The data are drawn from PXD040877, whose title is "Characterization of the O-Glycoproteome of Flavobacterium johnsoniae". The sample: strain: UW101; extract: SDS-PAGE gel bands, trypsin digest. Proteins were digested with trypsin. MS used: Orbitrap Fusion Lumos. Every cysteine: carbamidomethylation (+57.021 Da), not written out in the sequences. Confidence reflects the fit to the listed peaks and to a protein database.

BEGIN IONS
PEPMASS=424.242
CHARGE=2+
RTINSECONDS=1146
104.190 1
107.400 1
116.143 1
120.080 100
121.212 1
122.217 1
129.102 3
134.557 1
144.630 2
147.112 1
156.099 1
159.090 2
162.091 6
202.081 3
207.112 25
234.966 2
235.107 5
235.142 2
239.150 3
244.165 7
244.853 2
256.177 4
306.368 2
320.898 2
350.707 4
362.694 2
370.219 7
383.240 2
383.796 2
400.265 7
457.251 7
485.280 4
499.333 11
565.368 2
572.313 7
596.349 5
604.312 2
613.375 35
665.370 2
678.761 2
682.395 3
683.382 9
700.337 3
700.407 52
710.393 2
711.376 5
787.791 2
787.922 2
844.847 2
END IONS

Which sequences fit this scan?
1. FSNVRPK	99%

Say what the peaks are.
147.11 (y1); 244.17 (y2); 400.27 (y3); 499.33 (y4); 613.38 (y5); 700.41 (y6); 350.71 (y6²⁺); 235.11 (b2); 604.31 (b5); 129.10 (y1-H2O); 383.24 (y3-NH3); 596.35 (y5-NH3); 682.40 (y6-H2O); 683.38 (y6-NH3); 207.11 (a2); 202.08 (internal SN); 256.18 (internal VR); 370.22 (internal NVR); 457.25 (internal SNVR); 120.08 (imm(F))

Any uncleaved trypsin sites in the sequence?
None.